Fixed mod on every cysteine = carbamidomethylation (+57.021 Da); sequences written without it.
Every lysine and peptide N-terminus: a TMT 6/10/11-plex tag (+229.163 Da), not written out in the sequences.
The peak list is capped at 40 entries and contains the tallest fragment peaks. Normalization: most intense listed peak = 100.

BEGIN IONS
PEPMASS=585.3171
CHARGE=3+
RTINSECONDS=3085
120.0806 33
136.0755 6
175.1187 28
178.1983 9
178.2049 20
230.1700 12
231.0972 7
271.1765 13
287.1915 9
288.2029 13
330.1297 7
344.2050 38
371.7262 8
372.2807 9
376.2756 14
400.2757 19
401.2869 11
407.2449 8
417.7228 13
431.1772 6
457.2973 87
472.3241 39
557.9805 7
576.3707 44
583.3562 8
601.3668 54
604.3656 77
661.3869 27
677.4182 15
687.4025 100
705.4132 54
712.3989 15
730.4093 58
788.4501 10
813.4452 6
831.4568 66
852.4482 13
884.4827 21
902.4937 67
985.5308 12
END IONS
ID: GLGFTM(ox)ATEEAIIR [99%]
Mods: oxidation on M6 | Formula: C74[13C]4H129N18[15N]O24S | Theoretical neutral mass: 1752.9283 Da | Precursor error: +0.7 ppm | Matched intensity: 86% | From protein: Major vault protein (Mvp, Q3THX5) | Taxon: Mus musculus | Observed mass: 1752.929 Da | Order not shown by the fragments: none
Peaks accounted for:
m/z 687.4025: b(5)-H2O
m/z 457.2973: b(3)
m/z 604.3656: b(4)
m/z 902.4937: y(8)
m/z 831.4568: y(7)
m/z 730.4093: y(6)
m/z 601.3668: y(5)
m/z 705.4132: b(5)
m/z 576.3707: a(4)
m/z 472.3241: y(4)
m/z 120.0806: immonium F
m/z 175.1187: y(1)
m/z 884.4827: y(8)-H2O
m/z 400.2757: b(2)
m/z 712.3989: y(6)-H2O
m/z 677.4182: a(5)
m/z 271.1765: y(2)-NH3
m/z 852.4482: b(6)
m/z 288.2029: y(2)
m/z 230.1700: intact tag
m/z 985.5308: y(9)-CH4SO
m/z 401.2869: y(3)
m/z 788.4501: b(6)-CH4SO
m/z 372.2807: a(2)
m/z 287.1915: b(1)
m/z 583.3562: y(5)-H2O
m/z 231.0972: internal TE
m/z 330.1297: internal EEA
m/z 813.4452: y(7)-H2O
m/z 431.1772: internal ATEE

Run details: Taxon: Mus musculus. Liver lysed in 8 M urea/TEAB, digested with LysC and trypsin, TMT 10-plex labelled, basic pH reverse-phase fractionation into 24 fractions, each run 2 h on Easy nLC 1200 with Orbitrap Fusion Lumos, HCD MS2. Conditions of this sample: run type: fraction series; material: liver; genotype: Hlcs floxed; time: 24 h fasted; tmt mix: eGFP-injected control and iCre-injected Hlcs liver knockout; fraction: 2. enzyme=trypsin. The peptide ions were fragmented by HCD; the mass spectrometer was Orbitrap Fusion Lumos.